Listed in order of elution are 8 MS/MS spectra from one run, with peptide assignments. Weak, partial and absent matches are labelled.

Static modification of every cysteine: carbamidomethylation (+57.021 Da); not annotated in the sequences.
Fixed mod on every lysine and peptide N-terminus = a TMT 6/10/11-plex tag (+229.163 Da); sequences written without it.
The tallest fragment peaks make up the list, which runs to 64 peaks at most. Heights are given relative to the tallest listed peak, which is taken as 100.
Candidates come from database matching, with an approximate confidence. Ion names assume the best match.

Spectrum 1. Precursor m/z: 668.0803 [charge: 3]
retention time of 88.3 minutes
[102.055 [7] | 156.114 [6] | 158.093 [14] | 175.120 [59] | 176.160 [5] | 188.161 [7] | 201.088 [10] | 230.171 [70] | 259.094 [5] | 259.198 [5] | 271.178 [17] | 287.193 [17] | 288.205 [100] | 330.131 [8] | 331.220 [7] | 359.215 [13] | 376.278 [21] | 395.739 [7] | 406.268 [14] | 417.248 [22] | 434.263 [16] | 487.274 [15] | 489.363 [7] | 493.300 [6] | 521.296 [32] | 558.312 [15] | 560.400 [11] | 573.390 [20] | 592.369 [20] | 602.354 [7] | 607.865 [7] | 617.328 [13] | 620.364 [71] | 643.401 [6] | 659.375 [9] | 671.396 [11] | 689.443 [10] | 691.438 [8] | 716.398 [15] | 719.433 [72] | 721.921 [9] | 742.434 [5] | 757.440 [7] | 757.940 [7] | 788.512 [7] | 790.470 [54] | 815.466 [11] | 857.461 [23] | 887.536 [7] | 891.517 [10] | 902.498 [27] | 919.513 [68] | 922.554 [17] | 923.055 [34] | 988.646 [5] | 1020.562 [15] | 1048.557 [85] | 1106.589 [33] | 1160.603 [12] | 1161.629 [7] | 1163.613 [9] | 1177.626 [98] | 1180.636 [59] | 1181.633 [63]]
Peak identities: 102.055 [immonium E]; 230.171 [intact tag]; 331.220 [a1]; 359.215 [b1]; 376.278 [y1]; 487.274 [b2]; 489.363 [y2]; 558.312 [b3]; 560.400 [y3]; 573.390 [y6²⁺]; 607.865 [b7²⁺]; 643.401 [a4]; 671.396 [b4]; 689.443 [y4]; 721.921 [b9²⁺]; 742.434 [b5]; 757.440 [b10²⁺]; 757.940 [b10²⁺ 13C]; 788.512 [y5]; 857.461 [b6]
Possible identities:
1) EQAIADKVEAIK (90%)
Likely interfering peptide: GFSVVAEEIR [z=2] - 175.120 [y1]; 288.205 [y2]; 417.248 [y3]; 434.263 [b2]; 521.296 [b3]; 617.328 [y5]; 620.364 [b4]; 716.398 [y6]; 719.433 [b5]; 790.470 [b6]; 815.466 [y7]; 902.498 [y8]; 919.513 [b7]; 1048.557 [b8]

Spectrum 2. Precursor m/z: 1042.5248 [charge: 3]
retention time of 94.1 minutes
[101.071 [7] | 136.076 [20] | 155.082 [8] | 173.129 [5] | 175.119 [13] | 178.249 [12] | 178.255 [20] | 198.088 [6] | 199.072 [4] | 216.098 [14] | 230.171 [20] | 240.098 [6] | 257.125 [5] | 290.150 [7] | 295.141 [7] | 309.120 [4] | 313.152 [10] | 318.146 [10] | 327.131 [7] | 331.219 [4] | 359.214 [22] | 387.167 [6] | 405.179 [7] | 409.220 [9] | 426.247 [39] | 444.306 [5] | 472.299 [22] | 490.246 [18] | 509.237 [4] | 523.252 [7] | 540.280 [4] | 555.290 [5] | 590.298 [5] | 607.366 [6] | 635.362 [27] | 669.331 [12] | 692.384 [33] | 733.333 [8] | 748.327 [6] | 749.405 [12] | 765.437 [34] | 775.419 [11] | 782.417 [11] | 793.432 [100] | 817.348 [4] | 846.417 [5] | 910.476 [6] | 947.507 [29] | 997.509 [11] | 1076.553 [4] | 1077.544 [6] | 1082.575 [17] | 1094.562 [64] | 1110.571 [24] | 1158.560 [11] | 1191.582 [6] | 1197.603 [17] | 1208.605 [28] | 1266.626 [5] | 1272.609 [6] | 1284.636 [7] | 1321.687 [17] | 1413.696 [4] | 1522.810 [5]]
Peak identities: 101.071 [immonium Q]; 136.076 [immonium Y]; 155.082 [internal PG]; 175.119 [y1]; 198.088 [internal SQ-H2O]; 216.098 [internal SQ]; 230.171 [intact tag]; 257.125 [internal QQ]; 295.141 [internal PSQ-H2O]; 313.152 [internal PSQ]; 318.146 [internal PGY]; 331.219 [a1]; 359.214 [b1]; 405.179 [internal PGYS]; 426.247 [y4-CH4SO]; 444.306 [a2]; 472.299 [b2]; 490.246 [y4]; 540.280 [internal PSQLN]; 555.290 [y5-CH4SO]; 607.366 [a3]; 635.362 [b3]; 669.331 [y6-CH4SO]; 692.384 [b4]; 733.333 [y6]; 765.437 [a5]; 775.419 [b5-H2O]; 782.417 [y7-CH4SO]; 793.432 [b5]; 846.417 [y7]; 910.476 [y8-CH4SO]; 947.507 [b7]; 997.509 [y9-CH4SO]; 1082.575 [a8]; 1094.562 [y10-CH4SO]; 1110.571 [b8]; 1158.560 [y10]; 1197.603 [b9]; 1208.605 [y11-CH4SO]; 1266.626 [b10-H2O]; 1272.609 [y11]; 1284.636 [b10]; 1321.687 [y12-CH4SO]
Possible identities:
1) ELYGTPGYSSQQSLLNPSQLNEPAM(ox)R (99%)

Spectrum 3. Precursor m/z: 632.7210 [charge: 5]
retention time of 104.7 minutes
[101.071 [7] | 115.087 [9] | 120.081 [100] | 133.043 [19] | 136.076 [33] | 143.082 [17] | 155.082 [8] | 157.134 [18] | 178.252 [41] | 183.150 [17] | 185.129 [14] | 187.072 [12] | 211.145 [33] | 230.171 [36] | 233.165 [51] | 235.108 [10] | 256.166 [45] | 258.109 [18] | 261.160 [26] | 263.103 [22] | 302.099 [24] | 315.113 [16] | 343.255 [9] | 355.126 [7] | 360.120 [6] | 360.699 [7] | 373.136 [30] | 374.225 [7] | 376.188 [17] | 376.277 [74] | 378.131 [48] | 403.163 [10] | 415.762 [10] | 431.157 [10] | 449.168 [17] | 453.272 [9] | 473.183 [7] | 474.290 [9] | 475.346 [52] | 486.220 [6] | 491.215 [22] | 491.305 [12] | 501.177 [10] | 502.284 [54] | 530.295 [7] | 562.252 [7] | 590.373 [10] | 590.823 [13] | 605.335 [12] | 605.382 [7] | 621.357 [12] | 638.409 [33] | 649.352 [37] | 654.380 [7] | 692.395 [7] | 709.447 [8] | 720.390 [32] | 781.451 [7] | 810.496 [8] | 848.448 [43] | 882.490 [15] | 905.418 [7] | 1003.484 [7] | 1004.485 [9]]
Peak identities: 101.071 [immonium Q]; 120.081 [immonium F]; 133.043 [immonium C(cam)]; 136.076 [immonium Y]; 230.171 [intact tag]; 315.113 [internal CPG]; 374.225 [b2]; 376.277 [y1]; 453.272 [internal PLLE]; 474.290 [a3]; 475.346 [y2]; 501.177 [internal PGCGE]; 502.284 [b3]; 621.357 [a4]; 638.409 [y3]; 649.352 [b4]; 692.395 [a5]; 709.447 [y4]; 720.390 [b5]; 810.496 [y5]; 848.448 [b6]
Possible identities:
1) GSQFAQPLLEFNGACPGCGETAYVK (90%)

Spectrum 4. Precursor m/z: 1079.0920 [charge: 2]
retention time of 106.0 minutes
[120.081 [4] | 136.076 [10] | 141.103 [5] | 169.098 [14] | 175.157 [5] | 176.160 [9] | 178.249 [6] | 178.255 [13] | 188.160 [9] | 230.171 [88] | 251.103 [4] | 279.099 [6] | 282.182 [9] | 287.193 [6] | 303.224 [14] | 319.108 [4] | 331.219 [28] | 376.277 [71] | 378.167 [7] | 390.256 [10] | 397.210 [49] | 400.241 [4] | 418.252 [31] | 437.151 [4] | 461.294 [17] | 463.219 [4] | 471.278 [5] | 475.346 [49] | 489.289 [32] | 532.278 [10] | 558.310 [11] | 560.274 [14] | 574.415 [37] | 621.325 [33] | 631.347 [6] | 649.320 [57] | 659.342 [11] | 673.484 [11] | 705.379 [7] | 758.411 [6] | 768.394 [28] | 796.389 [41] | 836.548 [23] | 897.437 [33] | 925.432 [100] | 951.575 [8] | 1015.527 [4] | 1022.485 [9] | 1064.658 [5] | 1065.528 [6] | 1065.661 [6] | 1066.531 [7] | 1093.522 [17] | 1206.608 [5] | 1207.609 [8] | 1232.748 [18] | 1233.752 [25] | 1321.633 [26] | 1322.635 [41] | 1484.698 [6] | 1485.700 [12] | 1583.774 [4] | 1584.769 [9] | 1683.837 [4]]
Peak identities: 120.081 [immonium F]; 136.076 [immonium Y]; 141.103 [internal PA-CO]; 169.098 [internal PA]; 230.171 [intact tag]; 251.103 [internal DY-CO]; 279.099 [internal DY]; 282.182 [internal PAL]; 303.224 [a1]; 319.108 [internal SAC]; 331.219 [b1]; 376.277 [y1]; 378.167 [internal DYV]; 390.256 [a2]; 397.210 [internal PALD]; 400.241 [b2-H2O]; 418.252 [b2]; 437.151 [internal CFE]; 461.294 [a3]; 463.219 [internal ALDY]; 471.278 [b3-H2O]; 475.346 [y2]; 489.289 [b3]; 560.274 [internal PALDY]; 574.415 [y3]; 621.325 [a4]; 649.320 [b4]; 659.342 [internal PALDYV]; 673.484 [y4]; 768.394 [a5]; 796.389 [b5]; 836.548 [y5]; 897.437 [a6]; 925.432 [b6]; 951.575 [y6]; 1022.485 [b7]; 1064.658 [y7]; 1065.528 [a8]; 1065.661 [y7 13C]; 1066.531 [a8 13C]; 1093.522 [b8]; 1206.608 [b9]; 1232.748 [y9]; 1233.752 [y9 13C]; 1321.633 [b10]; 1322.635 [b10 13C]; 1484.698 [b11]; 1583.774 [b12]
Possible identities:
1) TSACFEPALDYVVVK (99%)

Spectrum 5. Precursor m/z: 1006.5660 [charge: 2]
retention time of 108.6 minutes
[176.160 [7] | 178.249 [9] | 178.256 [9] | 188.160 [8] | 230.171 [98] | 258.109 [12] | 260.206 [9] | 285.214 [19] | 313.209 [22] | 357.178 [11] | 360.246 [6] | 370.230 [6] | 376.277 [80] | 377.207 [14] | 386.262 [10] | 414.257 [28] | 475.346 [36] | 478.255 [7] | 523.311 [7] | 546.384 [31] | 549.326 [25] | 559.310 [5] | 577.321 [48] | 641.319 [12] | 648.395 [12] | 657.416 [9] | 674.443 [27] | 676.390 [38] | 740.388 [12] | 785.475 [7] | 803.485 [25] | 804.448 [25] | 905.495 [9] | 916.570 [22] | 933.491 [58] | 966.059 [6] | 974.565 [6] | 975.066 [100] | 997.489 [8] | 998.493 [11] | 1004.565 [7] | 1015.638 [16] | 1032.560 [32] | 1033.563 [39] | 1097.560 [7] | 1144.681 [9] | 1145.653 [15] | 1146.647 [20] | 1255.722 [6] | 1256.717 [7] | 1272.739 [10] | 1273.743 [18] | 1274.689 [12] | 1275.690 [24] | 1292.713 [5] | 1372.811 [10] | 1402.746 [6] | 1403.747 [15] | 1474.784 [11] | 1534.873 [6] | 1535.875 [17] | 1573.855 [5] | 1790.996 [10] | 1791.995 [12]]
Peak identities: 230.171 [intact tag]; 357.178 [internal VQE]; 376.277 [y1]; 377.207 [b1]; 414.257 [b2-CH4SO]; 475.346 [y2]; 478.255 [b2]; 546.384 [y3]; 577.321 [b3-CH4SO]; 641.319 [b3]; 657.416 [y4-NH3]; 674.443 [y4]; 676.390 [b4-CH4SO]; 740.388 [b4]; 785.475 [y5-H2O]; 803.485 [y5]; 804.448 [b5-CH4SO]; 916.570 [y6]; 933.491 [b6-CH4SO]; 974.565 [precursor-CH4SO²⁺]; 997.489 [b6]; 1015.638 [y7]; 1032.560 [b7-CH4SO]; 1033.563 [b7-CH4SO 13C]; 1144.681 [y8]; 1255.722 [y9-NH3]; 1256.717 [y9-NH3 13C]; 1272.739 [y9]; 1274.689 [b9-CH4SO]; 1402.746 [b10-CH4SO]; 1534.873 [y11]
Possible identities:
1) M(ox)TYVQEVLEQAVK (99%)

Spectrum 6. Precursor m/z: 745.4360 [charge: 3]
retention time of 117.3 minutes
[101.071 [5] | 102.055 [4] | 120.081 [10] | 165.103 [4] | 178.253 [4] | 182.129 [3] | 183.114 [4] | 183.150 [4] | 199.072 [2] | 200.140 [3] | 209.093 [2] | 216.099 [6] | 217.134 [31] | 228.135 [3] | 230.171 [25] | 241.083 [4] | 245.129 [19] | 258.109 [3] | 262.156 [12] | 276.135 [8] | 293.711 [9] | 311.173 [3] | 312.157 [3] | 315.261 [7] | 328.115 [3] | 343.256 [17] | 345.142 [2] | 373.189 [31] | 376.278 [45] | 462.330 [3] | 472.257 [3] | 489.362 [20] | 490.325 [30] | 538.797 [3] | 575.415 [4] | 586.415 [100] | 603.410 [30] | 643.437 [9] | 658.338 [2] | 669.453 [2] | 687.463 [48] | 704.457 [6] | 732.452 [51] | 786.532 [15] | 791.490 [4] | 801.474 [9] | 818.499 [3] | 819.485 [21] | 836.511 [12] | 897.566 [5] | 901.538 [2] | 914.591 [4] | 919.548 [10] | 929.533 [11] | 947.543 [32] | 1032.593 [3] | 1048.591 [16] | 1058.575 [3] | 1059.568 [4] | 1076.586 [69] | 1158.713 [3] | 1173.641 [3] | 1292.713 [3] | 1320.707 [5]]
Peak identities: 101.071 [immonium Q]; 102.055 [immonium E]; 120.081 [immonium F]; 200.140 [internal QV-CO]; 216.099 [internal SQ]; 217.134 [internal PF-CO]; 228.135 [internal QV]; 230.171 [intact tag]; 245.129 [internal PF]; 258.109 [internal QE]; 276.135 [internal FQ]; 293.711 [y3²⁺]; 315.261 [a1]; 343.256 [b1]; 345.142 [internal ESQ]; 373.189 [internal PFQ]; 376.278 [y1]; 462.330 [a2]; 472.257 [internal PFQV]; 489.362 [y2]; 490.325 [b2]; 575.415 [a3]; 586.415 [y3]; 603.410 [b3]; 669.453 [y4-H2O]; 687.463 [y4]; 704.457 [a4]; 732.452 [b4]; 786.532 [y5]; 791.490 [a5]; 801.474 [b5-H2O]; 819.485 [b5]; 897.566 [y6-NH3]; 914.591 [y6]; 919.548 [a6]; 929.533 [b6-H2O]; 947.543 [b6]; 1048.591 [a7]; 1058.575 [b7-H2O]; 1059.568 [b7-NH3]; 1076.586 [b7]; 1158.713 [y8]; 1173.641 [b8]; 1292.713 [a9]; 1320.707 [b9]
Possible identities:
1) LFLESQEPFQVTPLK (60%)
2) IFLESQEPFQVTPLK (40%)

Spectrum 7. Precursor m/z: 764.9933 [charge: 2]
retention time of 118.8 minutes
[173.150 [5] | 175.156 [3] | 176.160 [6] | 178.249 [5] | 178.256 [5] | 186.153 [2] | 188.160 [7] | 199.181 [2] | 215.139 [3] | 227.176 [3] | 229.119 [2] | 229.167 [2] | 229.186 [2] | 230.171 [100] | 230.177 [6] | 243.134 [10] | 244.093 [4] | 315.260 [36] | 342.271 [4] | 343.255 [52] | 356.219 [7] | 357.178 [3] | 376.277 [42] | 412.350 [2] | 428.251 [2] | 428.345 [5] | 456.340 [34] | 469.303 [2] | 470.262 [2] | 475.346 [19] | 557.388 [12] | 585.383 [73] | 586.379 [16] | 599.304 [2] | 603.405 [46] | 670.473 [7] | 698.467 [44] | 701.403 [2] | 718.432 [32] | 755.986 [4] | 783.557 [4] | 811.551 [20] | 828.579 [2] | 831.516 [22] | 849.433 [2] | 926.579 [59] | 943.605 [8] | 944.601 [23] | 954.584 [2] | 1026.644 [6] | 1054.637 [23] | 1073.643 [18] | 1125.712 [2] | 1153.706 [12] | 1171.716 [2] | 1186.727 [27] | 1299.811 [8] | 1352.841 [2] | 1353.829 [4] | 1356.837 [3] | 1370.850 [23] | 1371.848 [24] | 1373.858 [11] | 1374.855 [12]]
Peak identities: 199.181 [internal LI-CO]; 215.139 [internal LE-CO]; 227.176 [internal LI]; 229.119 [internal ID]; 230.171 [intact tag]; 243.134 [internal LE]; 244.093 [internal DQ]; 315.260 [a1]; 343.255 [b1]; 356.219 [internal LEL]; 357.178 [internal IDQ]; 376.277 [y1]; 428.345 [a2]; 456.340 [b2]; 469.303 [internal LELI]; 470.262 [internal LIDQ]; 475.346 [y2]; 557.388 [a3]; 585.383 [b3]; 586.379 [y3-NH3]; 603.405 [y3]; 670.473 [a4]; 698.467 [b4]; 701.403 [y4-NH3]; 718.432 [y4]; 755.986 [precursor-H2O²⁺]; 783.557 [a5]; 811.551 [b5]; 831.516 [y5]; 926.579 [b6]; 944.601 [y6]; 1026.644 [a7]; 1054.637 [b7]; 1073.643 [y7]; 1125.712 [a8]; 1153.706 [b8]; 1186.727 [y8]
Possible identities:
1) ILELIDQVK (99%)

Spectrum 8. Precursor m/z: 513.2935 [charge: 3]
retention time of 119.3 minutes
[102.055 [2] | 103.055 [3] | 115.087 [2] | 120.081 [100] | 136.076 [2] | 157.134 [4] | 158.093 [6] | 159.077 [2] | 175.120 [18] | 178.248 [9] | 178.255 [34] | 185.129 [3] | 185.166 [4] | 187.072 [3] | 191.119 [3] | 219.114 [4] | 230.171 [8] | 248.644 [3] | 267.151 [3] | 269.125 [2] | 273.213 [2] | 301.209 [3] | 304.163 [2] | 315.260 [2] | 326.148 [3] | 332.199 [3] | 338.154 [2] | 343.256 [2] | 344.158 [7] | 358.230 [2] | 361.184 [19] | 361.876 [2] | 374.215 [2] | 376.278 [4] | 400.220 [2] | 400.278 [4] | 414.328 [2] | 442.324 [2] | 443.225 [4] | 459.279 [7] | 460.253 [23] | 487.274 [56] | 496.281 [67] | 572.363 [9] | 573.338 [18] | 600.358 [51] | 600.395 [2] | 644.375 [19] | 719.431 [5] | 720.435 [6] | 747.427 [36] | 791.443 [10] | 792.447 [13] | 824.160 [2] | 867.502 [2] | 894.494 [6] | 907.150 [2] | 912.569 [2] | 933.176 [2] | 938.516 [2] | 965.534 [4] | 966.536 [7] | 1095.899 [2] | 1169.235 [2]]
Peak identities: 102.055 [immonium E]; 120.081 [immonium F]; 157.134 [internal AL-CO]; 158.093 [y1-NH3]; 159.077 [internal GE-CO]; 175.120 [y1]; 185.129 [internal AL]; 187.072 [internal GE]; 191.119 [internal FA-CO]; 219.114 [internal FA]; 230.171 [intact tag]; 273.213 [a1]; 301.209 [b1]; 304.163 [y2]; 332.199 [internal FAL]; 344.158 [y3-NH3]; 358.230 [b2]; 361.184 [y3]; 443.225 [y4-NH3]; 459.279 [a3]; 460.253 [y4]; 487.274 [b3]; 572.363 [a4]; 573.338 [y5]; 600.358 [b4]; 644.375 [y6]; 719.431 [a5]; 747.427 [b5]; 791.443 [y7]; 894.494 [b6]; 938.516 [y8]; 965.534 [b7]
Possible identities:
1) AGEIFFALVGER (99%)

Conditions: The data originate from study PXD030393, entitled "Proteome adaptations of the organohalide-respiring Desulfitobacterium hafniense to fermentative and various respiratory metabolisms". The sample analysed here came from Desulfitobacterium hafniense DCB-2. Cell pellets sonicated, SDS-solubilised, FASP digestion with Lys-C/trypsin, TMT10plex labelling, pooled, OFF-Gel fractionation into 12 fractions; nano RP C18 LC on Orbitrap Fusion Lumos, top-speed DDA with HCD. Sample conditions: strain: DCB-2; material: cells; extract: OFF-Gel peptide fraction; fraction: 02. Cleaved with trypsin. Tandem mass spectra were obtained on Orbitrap Fusion Lumos by means of HCD fragmentation.